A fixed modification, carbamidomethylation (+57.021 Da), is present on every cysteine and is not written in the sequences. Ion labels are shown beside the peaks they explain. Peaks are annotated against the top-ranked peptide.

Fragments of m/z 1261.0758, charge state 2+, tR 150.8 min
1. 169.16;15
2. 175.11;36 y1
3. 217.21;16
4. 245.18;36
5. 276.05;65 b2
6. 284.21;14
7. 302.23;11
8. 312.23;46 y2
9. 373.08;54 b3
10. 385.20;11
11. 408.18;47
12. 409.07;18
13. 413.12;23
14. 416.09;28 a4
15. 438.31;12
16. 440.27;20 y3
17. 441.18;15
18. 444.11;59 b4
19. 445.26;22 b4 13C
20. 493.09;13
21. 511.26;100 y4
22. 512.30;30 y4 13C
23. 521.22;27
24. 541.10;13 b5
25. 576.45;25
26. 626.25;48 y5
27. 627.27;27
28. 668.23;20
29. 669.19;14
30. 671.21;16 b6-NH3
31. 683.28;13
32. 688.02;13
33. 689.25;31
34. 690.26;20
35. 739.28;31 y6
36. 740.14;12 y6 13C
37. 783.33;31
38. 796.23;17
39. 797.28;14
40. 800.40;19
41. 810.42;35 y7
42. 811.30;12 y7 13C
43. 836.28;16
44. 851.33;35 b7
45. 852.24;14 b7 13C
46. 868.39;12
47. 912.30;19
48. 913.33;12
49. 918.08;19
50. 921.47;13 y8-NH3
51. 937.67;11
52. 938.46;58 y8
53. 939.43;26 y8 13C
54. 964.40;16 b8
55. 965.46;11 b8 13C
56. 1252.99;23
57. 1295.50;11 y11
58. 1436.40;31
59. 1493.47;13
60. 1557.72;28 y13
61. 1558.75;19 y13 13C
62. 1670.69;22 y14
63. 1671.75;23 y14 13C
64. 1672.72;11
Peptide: CDPAPFYLFDEIDQALDAQHR (high, 99%)
Mods: only the fixed ones
Precursor error: -0.4 ppm
Intensity explained: 58%
Bonds covered: 15 of 20
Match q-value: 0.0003
Protein: Structural maintenance of chromosomes protein 3 (Smc3, Q9CW03)
Species: Mus musculus
Measured neutral mass: 2520.137 Da
Stretches of unproven order: C1-D2, F6-Y7, F9-D10, E11-D13

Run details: Source species: Mus musculus. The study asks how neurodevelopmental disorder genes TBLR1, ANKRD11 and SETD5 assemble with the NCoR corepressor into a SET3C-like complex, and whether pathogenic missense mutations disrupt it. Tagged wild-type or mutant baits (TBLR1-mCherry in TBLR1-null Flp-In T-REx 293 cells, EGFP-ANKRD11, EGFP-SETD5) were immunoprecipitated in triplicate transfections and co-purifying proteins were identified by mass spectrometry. Conditions of this sample: material: cells; treatment: bait: wild-type EGFP-ANKRD11. Protein digestion was performed with trypsin. Fragmentation by HCD. MS2 resolution: low (0.5 m/z tolerance).